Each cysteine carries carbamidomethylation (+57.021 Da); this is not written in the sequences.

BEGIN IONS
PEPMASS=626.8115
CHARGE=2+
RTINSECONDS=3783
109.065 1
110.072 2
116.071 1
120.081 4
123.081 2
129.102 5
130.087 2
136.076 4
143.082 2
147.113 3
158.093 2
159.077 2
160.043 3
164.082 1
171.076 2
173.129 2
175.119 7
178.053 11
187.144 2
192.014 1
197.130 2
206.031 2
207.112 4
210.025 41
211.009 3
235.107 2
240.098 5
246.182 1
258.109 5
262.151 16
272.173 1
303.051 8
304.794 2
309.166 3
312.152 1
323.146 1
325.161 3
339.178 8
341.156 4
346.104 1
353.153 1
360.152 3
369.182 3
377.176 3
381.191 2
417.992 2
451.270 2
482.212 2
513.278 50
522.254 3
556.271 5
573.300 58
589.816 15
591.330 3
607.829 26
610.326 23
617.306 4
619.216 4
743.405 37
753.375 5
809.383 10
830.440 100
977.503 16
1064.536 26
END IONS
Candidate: STSFSGLPVDSR
How sure: 99%
Mods: none
Molecular formula: C53H85N15O20
Theoretical neutral mass: 1251.6095 Da
Bond coverage: 8 of 11
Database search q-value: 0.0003
Protein: Alpha-1,3-glucosyltransferase (CHLRE_09g414250v5, A0A2K3DFW7)
Residues: 157-168
Fragment ions: 175.12 [y1] | 262.15 [y2] | 377.18 [y3] | 573.30 [y5] | 743.41 [y7] | 830.44 [y8] | 977.50 [y9] | 1064.54 [y10] | 158.09 [y1-17] | 360.15 [y3-17] | 556.27 [y5-17] | 171.08 [b2-18] | 258.11 [b3-18] | 197.13 [int(PV)] | 207.11 [int(SF-28)] | 235.11 [int(SF)] | 120.08 [Imm-F]

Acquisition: Species sampled: Chlamydomonas reinhardtii. The sample: material: isolated lipid droplets; treatment: nitrogen starvation; genotype: abhd1-1 knockout. The protease used was trypsin. Instrument used: Q Exactive HF.